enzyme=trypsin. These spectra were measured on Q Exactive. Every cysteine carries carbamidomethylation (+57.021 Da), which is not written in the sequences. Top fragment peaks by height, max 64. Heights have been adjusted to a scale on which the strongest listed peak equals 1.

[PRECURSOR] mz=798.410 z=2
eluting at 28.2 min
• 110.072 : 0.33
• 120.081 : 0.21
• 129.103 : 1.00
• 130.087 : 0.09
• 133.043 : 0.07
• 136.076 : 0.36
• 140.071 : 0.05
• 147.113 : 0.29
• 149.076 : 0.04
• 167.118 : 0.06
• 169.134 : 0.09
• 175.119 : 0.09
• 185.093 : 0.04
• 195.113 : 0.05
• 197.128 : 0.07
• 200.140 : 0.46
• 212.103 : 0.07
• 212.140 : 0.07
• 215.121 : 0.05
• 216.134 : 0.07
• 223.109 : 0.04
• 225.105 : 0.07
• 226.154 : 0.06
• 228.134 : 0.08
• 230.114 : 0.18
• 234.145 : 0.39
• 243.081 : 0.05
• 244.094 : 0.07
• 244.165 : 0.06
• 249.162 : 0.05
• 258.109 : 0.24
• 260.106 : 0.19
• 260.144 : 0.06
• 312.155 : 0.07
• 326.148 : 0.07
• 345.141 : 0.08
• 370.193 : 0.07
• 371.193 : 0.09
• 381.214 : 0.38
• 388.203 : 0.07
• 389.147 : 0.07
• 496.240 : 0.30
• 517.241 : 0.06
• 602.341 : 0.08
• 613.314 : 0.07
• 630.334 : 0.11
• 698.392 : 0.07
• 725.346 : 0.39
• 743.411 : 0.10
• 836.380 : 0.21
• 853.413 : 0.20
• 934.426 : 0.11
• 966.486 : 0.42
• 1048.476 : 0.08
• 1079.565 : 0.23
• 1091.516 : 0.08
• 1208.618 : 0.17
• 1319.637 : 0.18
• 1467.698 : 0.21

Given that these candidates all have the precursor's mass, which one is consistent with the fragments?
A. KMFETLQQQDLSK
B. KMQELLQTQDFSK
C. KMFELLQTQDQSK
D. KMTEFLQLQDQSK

Select B (KMQELLQTQDFSK).

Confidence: near certain, 99%
Marked peaks: 147.113 y_1, 234.145 y_2, 381.214 y_3, 496.240 y_4, 725.346 y_6, 853.413 y_7, 966.486 y_8, 1079.565 y_9, 1208.618 y_10, 1467.698 y_12, 260.144 b_2, 388.203 b_3, 517.241 b_4, 630.334 b_5, 743.411 b_6, 129.103 y_1-H2O, 130.087 y_1-NH3, 216.134 y_2-H2O, 836.380 y_7-NH3, 1319.637 y_11-NH3, 370.193 b_3-H2O, 212.103 internal-QT-H2O, 230.114 internal-QT, 244.094 internal-QD, 258.109 internal-QE, 260.106 internal-MQ, 345.141 internal-TQD, 371.193 internal-QEL, 389.147 internal-MQE, 120.081 imm(F)